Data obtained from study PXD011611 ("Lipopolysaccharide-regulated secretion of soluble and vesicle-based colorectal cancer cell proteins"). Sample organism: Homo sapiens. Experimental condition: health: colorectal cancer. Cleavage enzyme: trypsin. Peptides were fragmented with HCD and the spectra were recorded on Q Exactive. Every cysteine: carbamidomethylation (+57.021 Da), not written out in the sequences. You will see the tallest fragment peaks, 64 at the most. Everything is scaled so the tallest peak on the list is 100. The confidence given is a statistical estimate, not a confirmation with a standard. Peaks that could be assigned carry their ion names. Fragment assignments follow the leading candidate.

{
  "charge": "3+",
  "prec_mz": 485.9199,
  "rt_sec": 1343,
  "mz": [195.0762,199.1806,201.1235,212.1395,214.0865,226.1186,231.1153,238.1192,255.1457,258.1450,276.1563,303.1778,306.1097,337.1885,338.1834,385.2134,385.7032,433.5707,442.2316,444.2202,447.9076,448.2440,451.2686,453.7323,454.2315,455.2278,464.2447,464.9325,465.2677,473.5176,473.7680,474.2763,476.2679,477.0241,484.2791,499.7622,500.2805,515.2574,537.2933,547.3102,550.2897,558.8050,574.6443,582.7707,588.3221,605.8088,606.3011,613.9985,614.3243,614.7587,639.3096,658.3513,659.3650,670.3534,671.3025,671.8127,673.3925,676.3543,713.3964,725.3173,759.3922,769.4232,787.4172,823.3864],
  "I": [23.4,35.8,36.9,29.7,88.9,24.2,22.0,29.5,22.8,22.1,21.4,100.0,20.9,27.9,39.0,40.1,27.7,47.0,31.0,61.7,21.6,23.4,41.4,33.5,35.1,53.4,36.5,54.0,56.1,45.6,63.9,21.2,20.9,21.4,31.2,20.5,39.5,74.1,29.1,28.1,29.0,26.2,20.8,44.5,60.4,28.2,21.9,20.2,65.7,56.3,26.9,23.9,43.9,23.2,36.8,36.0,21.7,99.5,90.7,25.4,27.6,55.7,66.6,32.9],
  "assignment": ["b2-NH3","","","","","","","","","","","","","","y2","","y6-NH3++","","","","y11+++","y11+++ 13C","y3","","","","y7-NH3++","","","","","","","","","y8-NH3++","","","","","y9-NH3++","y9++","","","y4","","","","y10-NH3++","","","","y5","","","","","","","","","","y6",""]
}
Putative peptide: NPQTAR(+0.98)QAHLYR
Confidence: 90%
Chemical formula: C62H98N22O19
Monoisotopic mass: 1454.7379 Da
Precursor error: +0.0 ppm
Cleavages seen: 7 of 11
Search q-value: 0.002
Order taken from the database: P2-Q3, T4-R6, Y11-R12